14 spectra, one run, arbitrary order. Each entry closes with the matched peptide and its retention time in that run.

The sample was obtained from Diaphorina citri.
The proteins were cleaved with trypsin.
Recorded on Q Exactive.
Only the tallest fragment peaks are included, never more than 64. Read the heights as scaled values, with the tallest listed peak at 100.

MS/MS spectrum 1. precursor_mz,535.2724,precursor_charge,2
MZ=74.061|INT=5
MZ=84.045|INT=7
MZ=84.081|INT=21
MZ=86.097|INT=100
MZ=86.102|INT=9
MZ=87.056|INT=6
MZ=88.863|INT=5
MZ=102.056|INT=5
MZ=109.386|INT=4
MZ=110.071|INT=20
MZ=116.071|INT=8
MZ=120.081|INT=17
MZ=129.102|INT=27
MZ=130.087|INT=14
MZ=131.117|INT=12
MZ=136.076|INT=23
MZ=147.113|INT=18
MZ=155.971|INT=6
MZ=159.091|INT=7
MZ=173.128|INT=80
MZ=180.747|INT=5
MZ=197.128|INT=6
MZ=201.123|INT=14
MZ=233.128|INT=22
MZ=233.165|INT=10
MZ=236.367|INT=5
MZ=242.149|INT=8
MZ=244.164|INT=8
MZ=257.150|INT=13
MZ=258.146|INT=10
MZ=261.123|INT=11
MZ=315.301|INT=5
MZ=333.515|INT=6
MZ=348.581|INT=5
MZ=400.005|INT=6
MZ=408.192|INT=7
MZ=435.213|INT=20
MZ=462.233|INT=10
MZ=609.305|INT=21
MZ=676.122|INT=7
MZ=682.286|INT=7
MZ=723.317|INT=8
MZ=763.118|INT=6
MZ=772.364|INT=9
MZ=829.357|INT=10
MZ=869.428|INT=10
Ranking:
* SIPYFWEK (prob. 0.99)
Peak labels: {"147.11": "y1", "462.23": "y3", "609.31": "y4", "772.36": "y5", "869.43": "y6", "435.21": "y6++", "201.12": "b2", "129.10": "y1-H2O", "130.09": "y1-NH3", "258.15": "y2-H2O", "173.13": "a2", "233.13": "internal PY-CO", "261.12": "internal PY", "408.19": "internal PYF", "723.32": "internal PYFWE", "84.05": "imm E-H2O", "84.08": "imm K-NH3", "86.10": "imm L/I", "102.06": "imm E", "120.08": "imm F", "136.08": "imm Y", "159.09": "imm W"}
RT (min): 52.9

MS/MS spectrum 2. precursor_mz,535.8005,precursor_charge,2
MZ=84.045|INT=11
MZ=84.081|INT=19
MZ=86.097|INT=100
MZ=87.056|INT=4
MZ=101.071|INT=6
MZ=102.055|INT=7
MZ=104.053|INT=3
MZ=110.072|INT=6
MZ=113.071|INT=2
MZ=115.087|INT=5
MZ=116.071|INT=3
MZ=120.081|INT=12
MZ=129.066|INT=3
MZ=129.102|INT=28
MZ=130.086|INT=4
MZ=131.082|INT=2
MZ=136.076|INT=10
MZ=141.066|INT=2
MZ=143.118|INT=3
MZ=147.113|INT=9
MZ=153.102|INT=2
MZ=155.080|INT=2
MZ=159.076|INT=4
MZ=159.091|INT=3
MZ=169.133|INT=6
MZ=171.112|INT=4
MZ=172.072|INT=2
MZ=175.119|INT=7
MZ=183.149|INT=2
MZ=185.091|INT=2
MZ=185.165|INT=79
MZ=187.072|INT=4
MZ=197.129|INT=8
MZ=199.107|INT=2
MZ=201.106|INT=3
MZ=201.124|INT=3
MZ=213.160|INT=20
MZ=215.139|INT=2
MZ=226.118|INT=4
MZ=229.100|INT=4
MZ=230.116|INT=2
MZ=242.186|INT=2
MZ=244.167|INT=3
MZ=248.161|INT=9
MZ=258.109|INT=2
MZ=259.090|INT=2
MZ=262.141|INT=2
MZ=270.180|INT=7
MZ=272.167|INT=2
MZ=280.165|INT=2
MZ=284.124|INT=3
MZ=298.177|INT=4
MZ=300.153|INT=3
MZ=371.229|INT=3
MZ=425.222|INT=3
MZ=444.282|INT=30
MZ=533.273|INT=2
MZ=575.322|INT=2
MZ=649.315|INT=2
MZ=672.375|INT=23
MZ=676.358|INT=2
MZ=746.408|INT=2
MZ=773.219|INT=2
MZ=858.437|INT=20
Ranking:
* VIGEPMPVTK (prob. 0.99)
Peak labels: {"147.11": "y1", "248.16": "y2", "444.28": "y4", "575.32": "y5", "672.38": "y6", "858.44": "y8", "213.16": "b2", "270.18": "b3", "129.10": "y1-H2O", "130.09": "y1-NH3", "185.17": "a2", "242.19": "a3", "143.12": "internal IG-CO", "159.08": "internal GE-CO", "169.13": "internal PV-CO", "171.11": "internal IG", "187.07": "internal GE", "197.13": "internal PV", "201.11": "internal PM-CO", "201.12": "internal VT", "229.10": "internal PM", "280.17": "internal PVT-H2O", "284.12": "internal GEP", "298.18": "internal PVT", "300.15": "internal IGE", "425.22": "internal PMPV", "84.05": "imm E-H2O", "84.08": "imm K-NH3", "86.10": "imm L/I", "102.06": "imm E", "104.05": "imm M"}
RT (min): 26.1

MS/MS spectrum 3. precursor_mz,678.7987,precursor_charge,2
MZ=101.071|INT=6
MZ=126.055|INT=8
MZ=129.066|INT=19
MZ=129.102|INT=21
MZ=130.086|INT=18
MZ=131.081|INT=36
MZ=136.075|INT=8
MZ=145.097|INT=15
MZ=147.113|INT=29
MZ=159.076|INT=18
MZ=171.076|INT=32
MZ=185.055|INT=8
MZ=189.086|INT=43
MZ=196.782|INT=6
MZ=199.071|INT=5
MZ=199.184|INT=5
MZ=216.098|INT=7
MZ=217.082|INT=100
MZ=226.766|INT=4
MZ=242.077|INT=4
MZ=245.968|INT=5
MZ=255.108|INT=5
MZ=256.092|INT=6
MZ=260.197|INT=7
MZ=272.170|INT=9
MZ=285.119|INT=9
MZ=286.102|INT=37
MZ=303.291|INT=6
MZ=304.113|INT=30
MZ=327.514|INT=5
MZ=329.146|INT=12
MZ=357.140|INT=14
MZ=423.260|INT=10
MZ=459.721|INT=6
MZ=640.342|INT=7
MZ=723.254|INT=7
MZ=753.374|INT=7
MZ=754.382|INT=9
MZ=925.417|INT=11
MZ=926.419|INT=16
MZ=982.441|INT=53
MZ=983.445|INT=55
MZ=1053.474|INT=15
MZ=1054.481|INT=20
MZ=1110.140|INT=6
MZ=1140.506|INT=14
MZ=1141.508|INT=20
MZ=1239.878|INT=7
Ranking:
* TDSAGGDNSEYIK (prob. 0.99)
Peak labels: {"147.11": "y1", "260.20": "y2", "423.26": "y3", "753.37": "y6", "925.42": "y8", "982.44": "y9", "1053.47": "y10", "1140.51": "y11", "217.08": "b2", "304.11": "b3", "129.10": "y1-H2O", "130.09": "y1-NH3", "199.07": "b2-H2O", "286.10": "b3-H2O", "357.14": "b4-H2O", "189.09": "a2", "101.07": "internal AG-CO", "129.07": "internal AG", "131.08": "internal SA-CO", "159.08": "internal SA", "216.10": "internal SAG", "136.08": "imm Y", "983.45": "y9 13C"}
RT (min): 16.2

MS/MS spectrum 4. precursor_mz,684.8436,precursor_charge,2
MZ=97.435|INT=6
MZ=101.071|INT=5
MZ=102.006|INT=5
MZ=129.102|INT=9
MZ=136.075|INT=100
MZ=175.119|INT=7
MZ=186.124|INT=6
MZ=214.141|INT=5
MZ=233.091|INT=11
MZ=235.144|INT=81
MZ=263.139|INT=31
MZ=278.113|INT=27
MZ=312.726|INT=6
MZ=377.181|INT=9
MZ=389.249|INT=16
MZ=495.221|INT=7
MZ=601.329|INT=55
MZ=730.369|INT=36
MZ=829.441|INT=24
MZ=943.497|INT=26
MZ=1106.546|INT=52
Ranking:
* YVYNVEPDLTR (prob. 0.99)
Peak labels: {"175.12": "y1", "389.25": "y3", "601.33": "y5", "730.37": "y6", "829.44": "y7", "1106.55": "y9", "263.14": "b2", "235.14": "a2", "278.11": "internal YN", "377.18": "internal VYN", "136.08": "imm Y"}
RT (min): 40.4

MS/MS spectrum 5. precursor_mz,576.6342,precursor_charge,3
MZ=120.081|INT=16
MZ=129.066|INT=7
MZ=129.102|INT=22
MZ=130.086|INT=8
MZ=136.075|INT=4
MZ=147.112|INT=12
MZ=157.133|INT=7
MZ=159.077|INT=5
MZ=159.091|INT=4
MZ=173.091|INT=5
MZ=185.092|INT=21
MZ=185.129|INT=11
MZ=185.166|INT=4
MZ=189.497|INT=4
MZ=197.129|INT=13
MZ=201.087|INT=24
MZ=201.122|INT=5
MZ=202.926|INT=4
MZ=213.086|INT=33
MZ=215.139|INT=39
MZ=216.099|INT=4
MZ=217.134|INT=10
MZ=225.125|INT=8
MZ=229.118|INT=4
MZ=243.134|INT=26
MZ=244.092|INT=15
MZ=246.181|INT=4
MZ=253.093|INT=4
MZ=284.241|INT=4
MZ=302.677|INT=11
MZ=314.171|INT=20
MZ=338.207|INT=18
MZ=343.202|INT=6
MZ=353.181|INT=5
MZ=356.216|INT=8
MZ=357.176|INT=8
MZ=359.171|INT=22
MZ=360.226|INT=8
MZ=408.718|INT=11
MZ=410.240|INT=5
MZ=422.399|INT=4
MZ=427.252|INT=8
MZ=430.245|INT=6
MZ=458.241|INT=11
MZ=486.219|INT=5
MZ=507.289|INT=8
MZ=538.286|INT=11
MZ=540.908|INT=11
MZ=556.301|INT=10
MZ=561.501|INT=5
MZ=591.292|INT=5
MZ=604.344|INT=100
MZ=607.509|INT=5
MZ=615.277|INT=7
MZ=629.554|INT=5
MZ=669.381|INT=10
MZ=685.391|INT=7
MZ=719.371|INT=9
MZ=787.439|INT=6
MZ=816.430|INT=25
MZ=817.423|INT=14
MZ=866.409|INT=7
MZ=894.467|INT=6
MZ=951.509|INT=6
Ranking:
* ELLAELAGDPDPFNVK (prob. 0.99)
Peak labels: {"147.11": "y1", "246.18": "y2", "360.23": "y3", "507.29": "y4", "604.34": "y5", "302.68": "y5++", "719.37": "y6", "816.43": "y7", "408.72": "y7++", "243.13": "b2", "356.22": "b3", "427.25": "b4", "556.30": "b5", "669.38": "b6", "129.10": "y1-H2O", "130.09": "y1-NH3", "343.20": "y3-NH3", "486.22": "y9-NH3++", "225.13": "b2-H2O", "338.21": "b3-H2O", "538.29": "b5-H2O", "894.47": "b9-H2O", "215.14": "a2", "129.07": "internal AG", "157.13": "internal LA-CO", "173.09": "internal AE-CO", "185.09": "internal DP-CO", "185.13": "internal LA", "201.09": "internal AE", "213.09": "internal DP", "244.09": "internal AGD", "314.17": "internal LAE", "357.18": "internal LAGD", "359.17": "internal PFN", "458.24": "internal PFNV", "120.08": "imm F"}
RT (min): 68.1

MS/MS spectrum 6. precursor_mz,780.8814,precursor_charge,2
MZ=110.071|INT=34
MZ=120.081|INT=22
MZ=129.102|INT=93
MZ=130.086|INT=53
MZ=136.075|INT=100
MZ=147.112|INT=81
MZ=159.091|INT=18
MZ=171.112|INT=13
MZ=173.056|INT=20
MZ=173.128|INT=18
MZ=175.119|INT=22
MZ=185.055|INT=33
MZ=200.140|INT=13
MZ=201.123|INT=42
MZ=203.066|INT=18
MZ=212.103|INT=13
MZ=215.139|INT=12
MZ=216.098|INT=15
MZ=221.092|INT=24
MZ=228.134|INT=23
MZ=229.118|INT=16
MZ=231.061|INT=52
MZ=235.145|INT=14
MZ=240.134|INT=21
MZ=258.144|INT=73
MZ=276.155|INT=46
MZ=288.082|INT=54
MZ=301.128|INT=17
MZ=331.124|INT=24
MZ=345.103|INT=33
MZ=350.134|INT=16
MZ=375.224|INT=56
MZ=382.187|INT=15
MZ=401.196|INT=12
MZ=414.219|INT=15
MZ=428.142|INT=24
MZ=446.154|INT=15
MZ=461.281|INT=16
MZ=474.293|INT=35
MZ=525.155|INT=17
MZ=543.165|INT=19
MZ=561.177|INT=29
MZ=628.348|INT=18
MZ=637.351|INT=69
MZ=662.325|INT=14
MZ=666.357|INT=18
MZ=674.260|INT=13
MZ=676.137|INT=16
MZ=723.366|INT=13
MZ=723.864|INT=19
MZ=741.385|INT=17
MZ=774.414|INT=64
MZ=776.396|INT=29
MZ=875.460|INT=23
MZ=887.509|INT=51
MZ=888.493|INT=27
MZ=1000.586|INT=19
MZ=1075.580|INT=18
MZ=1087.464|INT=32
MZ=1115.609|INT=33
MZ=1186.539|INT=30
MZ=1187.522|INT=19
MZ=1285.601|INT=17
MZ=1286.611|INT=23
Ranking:
* DDGGTDILHYVVEK (prob. 0.99)
Peak labels: {"147.11": "y1", "276.16": "y2", "375.22": "y3", "474.29": "y4", "637.35": "y5", "774.41": "y6", "887.51": "y7", "1000.59": "y8", "1115.61": "y9", "723.37": "y13++", "231.06": "b2", "288.08": "b3", "345.10": "b4", "446.15": "b5", "561.18": "b6", "674.26": "b7", "1087.46": "b10", "1186.54": "b11", "1285.60": "b12", "129.10": "y1-H2O", "130.09": "y1-NH3", "258.14": "y2-H2O", "428.14": "b5-H2O", "543.17": "b6-H2O", "203.07": "a2", "173.06": "internal DG", "201.12": "internal DI-CO", "216.10": "internal GGT", "229.12": "internal DI", "301.13": "internal HY", "331.12": "internal DGGT", "110.07": "imm H", "136.08": "imm Y", "723.86": "y13++ 13C", "1286.61": "b12 13C"}
RT (min): 50.6

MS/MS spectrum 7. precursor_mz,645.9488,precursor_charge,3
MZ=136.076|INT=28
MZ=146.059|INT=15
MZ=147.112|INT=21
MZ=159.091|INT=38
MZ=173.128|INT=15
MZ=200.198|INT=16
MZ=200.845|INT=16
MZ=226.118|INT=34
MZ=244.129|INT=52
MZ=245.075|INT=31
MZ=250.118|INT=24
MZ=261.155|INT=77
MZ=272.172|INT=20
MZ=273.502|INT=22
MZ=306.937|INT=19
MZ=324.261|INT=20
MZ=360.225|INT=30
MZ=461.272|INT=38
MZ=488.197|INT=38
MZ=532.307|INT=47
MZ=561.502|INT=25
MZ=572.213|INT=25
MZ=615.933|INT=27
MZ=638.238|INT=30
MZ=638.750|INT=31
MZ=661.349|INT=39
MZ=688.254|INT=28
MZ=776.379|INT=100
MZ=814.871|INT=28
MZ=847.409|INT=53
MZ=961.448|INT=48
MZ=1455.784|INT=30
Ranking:
* C[Methylthio]GTHKDWTNADEATVNK (prob. 0.99)
Peak labels: {"147.11": "y1", "261.16": "y2", "360.23": "y3", "461.27": "y4", "532.31": "y5", "661.35": "y6", "776.38": "y7", "847.41": "y8", "961.45": "y9", "814.87": "y14++", "688.25": "b6", "488.20": "b8++", "638.24": "b11++", "244.13": "y2-NH3", "572.21": "b10-NH3++", "245.08": "internal DE", "159.09": "imm W"}
RT (min): 19.8

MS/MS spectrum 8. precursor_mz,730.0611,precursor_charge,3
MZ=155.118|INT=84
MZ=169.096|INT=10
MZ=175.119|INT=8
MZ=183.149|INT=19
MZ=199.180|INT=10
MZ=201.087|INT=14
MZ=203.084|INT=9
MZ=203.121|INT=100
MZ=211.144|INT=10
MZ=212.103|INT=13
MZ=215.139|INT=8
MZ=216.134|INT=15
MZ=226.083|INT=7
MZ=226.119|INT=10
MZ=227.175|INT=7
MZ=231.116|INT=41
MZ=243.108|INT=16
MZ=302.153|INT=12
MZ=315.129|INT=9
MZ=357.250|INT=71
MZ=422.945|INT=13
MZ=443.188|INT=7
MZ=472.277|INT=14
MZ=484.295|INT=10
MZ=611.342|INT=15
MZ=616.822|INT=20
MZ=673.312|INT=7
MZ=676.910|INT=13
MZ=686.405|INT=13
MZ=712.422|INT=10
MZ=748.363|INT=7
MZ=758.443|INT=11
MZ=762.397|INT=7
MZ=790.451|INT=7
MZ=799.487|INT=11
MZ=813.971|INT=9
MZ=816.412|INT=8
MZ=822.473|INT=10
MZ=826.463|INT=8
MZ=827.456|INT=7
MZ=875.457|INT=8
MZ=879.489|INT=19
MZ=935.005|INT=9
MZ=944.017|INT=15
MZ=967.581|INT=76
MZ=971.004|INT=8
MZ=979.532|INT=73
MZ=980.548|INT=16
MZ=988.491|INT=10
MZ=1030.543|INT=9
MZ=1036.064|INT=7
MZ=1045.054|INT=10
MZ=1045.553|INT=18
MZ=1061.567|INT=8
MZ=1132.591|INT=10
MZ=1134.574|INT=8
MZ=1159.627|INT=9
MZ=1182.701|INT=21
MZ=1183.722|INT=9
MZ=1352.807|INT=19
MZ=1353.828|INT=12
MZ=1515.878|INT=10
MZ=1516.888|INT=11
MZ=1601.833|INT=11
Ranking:
* VMAENQYGLSKPALTIDPIK (prob. 0.99)
Peak labels: {"357.25": "y3", "472.28": "y4", "686.41": "y6", "799.49": "y7", "967.58": "y9", "484.30": "y9++", "1182.70": "y11", "1352.81": "y13", "676.91": "y13++", "1515.88": "y14", "758.44": "y14++", "822.47": "y15++", "879.49": "y16++", "944.02": "y17++", "979.53": "y18++", "1045.05": "y19++", "231.12": "b2", "302.15": "b3", "935.01": "y17-H2O++", "203.12": "a2", "169.10": "internal PA", "183.15": "internal PI-CO", "201.09": "internal AE", "203.08": "internal MA", "211.14": "internal PI", "215.14": "internal LT", "216.13": "internal SK", "243.11": "internal NQ", "315.13": "internal AEN", "443.19": "internal AENQ", "611.34": "internal PALTID", "1045.55": "y19++ 13C", "1516.89": "y14 13C"}
RT (min): 48.4

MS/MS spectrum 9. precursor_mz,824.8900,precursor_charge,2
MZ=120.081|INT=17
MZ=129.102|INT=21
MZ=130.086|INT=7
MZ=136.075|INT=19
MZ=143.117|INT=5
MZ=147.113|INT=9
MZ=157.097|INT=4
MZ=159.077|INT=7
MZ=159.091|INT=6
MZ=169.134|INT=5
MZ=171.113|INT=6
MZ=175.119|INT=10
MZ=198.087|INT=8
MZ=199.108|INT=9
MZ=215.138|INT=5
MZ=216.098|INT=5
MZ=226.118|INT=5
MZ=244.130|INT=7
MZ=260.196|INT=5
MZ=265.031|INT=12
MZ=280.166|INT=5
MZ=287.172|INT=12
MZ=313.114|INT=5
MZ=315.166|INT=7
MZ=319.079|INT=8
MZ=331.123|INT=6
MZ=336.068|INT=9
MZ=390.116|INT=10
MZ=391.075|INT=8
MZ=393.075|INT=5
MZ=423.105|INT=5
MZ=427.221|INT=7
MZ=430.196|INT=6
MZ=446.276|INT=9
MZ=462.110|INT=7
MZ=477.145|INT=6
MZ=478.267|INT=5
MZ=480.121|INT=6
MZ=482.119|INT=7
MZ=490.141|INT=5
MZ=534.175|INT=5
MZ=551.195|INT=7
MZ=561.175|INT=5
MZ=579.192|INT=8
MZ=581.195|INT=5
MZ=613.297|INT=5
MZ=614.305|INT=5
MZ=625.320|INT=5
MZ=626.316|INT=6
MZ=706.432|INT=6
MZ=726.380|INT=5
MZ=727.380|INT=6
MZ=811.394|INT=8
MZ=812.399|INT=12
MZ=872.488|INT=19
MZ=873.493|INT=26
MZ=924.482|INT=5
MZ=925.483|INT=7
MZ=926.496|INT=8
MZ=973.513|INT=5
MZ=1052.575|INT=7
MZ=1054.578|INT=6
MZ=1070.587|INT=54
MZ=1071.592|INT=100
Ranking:
* C[Methylthio]DASGVPTPSLEWIK (prob. 0.99)
Peak labels: {"147.11": "y1", "260.20": "y2", "446.28": "y3", "872.49": "y7", "1070.59": "y9", "265.03": "b2", "336.07": "b3", "480.12": "b5", "579.19": "b6", "129.10": "y1-H2O", "130.09": "y1-NH3", "478.27": "y8-H2O++", "1052.58": "y9-H2O", "462.11": "b5-H2O", "561.18": "b6-H2O", "551.20": "a6", "198.09": "internal ASG-H2O", "216.10": "internal ASG", "226.12": "internal SGV-H2O", "244.13": "internal SGV", "315.17": "internal ASGV", "331.12": "internal DASG", "427.22": "internal PSLE", "613.30": "internal PSLEW", "625.32": "internal PTPSLE", "726.38": "internal PSLEWI", "159.09": "imm W"}
RT (min): 62.1

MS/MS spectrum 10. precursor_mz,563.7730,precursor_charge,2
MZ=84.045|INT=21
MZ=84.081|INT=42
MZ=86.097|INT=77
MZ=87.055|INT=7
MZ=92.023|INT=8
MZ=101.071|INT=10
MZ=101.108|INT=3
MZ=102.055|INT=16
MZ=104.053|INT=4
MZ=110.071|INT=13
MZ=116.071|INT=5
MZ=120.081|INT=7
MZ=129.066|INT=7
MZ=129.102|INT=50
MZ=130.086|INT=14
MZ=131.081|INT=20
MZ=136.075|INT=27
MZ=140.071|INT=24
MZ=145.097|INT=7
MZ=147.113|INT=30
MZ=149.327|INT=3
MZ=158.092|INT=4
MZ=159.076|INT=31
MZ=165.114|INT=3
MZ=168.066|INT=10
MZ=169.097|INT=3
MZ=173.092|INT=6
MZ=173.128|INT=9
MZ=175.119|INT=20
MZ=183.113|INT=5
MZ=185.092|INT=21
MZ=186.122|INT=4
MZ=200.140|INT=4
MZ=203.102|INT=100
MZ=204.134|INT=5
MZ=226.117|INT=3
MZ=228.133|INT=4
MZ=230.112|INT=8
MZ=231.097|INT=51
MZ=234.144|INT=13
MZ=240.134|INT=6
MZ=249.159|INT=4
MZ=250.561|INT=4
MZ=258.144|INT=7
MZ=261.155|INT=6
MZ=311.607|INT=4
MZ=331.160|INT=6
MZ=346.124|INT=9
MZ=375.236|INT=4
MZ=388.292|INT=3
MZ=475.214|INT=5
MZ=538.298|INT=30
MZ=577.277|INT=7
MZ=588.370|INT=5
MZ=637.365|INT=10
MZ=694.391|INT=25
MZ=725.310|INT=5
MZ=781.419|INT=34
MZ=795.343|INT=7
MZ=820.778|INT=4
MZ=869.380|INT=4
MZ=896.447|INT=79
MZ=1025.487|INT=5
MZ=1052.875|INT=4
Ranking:
* TEDSGVYTVR (prob. 0.99)
Peak labels: {"175.12": "y1", "375.24": "y3", "538.30": "y4", "637.37": "y5", "694.39": "y6", "781.42": "y7", "896.45": "y8", "1025.49": "y9", "231.10": "b2", "346.12": "b3", "158.09": "y1-NH3", "203.10": "a2", "84.05": "imm E-H2O", "102.06": "imm E", "136.08": "imm Y"}
RT (min): 18.4

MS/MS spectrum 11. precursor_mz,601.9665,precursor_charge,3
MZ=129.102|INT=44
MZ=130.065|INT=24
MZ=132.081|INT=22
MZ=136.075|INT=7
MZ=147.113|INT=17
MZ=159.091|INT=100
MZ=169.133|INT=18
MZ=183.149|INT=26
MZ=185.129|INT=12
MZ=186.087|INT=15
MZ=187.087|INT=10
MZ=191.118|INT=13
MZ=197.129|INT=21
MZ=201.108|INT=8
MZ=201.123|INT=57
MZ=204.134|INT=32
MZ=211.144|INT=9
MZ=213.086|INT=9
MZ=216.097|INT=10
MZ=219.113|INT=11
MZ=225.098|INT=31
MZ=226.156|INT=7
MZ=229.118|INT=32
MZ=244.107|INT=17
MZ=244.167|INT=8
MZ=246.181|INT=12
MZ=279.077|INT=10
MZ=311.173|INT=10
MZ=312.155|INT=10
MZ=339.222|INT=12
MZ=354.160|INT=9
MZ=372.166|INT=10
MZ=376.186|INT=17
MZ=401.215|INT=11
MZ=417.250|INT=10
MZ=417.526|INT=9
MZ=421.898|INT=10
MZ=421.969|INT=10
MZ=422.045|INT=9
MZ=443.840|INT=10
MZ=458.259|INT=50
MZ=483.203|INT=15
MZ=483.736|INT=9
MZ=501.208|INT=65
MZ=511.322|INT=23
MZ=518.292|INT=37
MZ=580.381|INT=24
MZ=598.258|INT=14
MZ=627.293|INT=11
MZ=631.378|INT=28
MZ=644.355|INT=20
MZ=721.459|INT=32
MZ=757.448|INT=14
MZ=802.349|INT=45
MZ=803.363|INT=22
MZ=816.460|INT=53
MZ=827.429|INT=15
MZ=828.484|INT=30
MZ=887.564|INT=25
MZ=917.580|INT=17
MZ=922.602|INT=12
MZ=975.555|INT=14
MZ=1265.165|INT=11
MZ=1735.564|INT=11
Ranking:
* HSFEPFGWGQLTNVGK (prob. 0.99)
Peak labels: {"147.11": "y1", "204.13": "y2", "417.25": "y4", "518.29": "y5", "631.38": "y6", "816.46": "y8", "225.10": "b2", "372.17": "b3", "501.21": "b4", "598.26": "b5", "802.35": "b7", "129.10": "y1-H2O", "354.16": "b3-H2O", "483.20": "b4-H2O", "159.09": "imm W"}
RT (min): 62.3

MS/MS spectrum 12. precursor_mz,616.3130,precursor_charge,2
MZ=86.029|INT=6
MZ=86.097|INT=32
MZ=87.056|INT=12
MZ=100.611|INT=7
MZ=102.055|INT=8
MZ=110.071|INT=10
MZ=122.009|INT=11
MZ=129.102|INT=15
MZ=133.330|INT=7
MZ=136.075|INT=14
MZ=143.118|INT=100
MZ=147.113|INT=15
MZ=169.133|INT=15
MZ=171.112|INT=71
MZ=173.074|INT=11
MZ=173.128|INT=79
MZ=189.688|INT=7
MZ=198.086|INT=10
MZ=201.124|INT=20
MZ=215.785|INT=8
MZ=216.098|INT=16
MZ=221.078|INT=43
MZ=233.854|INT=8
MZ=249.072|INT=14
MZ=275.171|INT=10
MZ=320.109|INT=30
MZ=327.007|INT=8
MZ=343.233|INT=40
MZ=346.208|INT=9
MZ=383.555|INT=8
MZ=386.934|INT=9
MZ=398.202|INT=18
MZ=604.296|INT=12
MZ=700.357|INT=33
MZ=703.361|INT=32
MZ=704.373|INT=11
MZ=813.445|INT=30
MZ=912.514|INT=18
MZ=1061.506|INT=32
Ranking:
* AVC[Methylthio]VLNNEPVK (prob. 0.99)
Peak labels: {"147.11": "y1", "343.23": "y3", "700.36": "y6", "813.45": "y7", "912.51": "y8", "1061.51": "y9", "171.11": "b2", "320.11": "b3", "129.10": "y1-H2O", "143.12": "a2", "221.08": "internal VC[Methylthio]-CO", "249.07": "internal VC[Methylthio]", "86.10": "imm L/I", "87.06": "imm N", "102.06": "imm E"}
RT (min): 36.4

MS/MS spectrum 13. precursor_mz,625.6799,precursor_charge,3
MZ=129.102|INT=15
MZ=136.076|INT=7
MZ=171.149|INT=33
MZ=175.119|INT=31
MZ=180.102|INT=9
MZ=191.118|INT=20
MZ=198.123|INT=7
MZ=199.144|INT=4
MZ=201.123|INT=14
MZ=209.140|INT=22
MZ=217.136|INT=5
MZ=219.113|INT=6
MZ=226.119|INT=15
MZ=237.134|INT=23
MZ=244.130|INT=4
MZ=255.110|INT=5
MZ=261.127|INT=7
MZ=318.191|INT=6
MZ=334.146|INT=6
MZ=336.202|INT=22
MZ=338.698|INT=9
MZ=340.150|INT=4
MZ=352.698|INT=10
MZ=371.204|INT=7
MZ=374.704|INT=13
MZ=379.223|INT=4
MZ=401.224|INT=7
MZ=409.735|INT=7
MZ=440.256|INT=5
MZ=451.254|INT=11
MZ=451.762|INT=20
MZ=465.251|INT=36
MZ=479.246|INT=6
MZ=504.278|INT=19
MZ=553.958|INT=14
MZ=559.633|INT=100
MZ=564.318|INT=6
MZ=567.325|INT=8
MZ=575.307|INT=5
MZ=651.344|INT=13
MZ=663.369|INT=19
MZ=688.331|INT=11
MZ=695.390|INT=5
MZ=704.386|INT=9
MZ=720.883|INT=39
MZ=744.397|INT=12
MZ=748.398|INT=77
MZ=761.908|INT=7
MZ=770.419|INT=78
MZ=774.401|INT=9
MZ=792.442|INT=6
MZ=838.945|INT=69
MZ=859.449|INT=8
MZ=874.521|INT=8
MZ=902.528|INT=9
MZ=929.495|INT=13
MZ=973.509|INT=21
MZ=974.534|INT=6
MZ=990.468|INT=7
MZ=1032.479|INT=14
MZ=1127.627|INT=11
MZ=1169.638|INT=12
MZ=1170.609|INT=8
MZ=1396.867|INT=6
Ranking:
* VVHVDRPVPQPFTVER (prob. 0.99)
Peak labels: {"175.12": "y1", "504.28": "y4", "651.34": "y5", "748.40": "y6", "374.70": "y6++", "973.51": "y8", "1169.64": "y10", "663.37": "y11++", "720.88": "y12++", "770.42": "y13++", "838.95": "y14++", "559.63": "y14+++", "199.14": "b2", "336.20": "b3", "902.53": "b8", "451.76": "b8++", "1127.63": "b10", "564.32": "b10++", "244.13": "y4-NH3++", "761.91": "y13-NH3++", "318.19": "b3-H2O", "171.15": "a2", "874.52": "a8", "198.12": "internal PQ-CO", "201.12": "internal TV", "209.14": "internal VH-CO", "226.12": "internal PQ", "237.13": "internal VH", "371.20": "internal VDR"}
RT (min): 34.4

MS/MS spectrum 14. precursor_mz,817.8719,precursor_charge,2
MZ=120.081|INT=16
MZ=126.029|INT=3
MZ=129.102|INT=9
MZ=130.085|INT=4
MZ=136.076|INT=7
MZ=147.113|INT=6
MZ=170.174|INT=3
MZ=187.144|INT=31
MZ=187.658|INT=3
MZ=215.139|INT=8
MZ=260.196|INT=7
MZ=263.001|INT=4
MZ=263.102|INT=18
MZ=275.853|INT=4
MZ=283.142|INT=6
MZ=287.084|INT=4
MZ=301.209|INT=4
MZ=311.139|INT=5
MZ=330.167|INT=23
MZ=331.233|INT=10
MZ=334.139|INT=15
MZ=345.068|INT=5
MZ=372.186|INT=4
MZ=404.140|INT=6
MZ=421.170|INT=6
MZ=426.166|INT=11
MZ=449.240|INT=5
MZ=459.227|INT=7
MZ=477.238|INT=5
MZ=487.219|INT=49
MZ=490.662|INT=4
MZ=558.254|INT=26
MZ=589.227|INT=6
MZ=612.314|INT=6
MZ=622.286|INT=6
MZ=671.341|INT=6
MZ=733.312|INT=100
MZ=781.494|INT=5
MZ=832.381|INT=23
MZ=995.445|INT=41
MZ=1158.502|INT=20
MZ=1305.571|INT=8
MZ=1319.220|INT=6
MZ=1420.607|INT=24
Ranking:
* TIDFYYVPGSAPC[Methylthio]R (prob. 0.99)
Peak labels: {"421.17": "y3", "733.31": "y7", "832.38": "y8", "995.45": "y9", "1158.50": "y10", "1305.57": "y11", "1420.61": "y12", "215.14": "b2", "330.17": "b3", "477.24": "b4", "404.14": "y3-NH3", "459.23": "b4-H2O", "622.29": "b5-H2O", "187.14": "a2", "449.24": "a4", "263.10": "internal DF", "283.14": "internal FY-CO", "311.14": "internal FY", "426.17": "internal DFY", "589.23": "internal DFYY", "120.08": "imm F", "136.08": "imm Y"}
RT (min): 60.3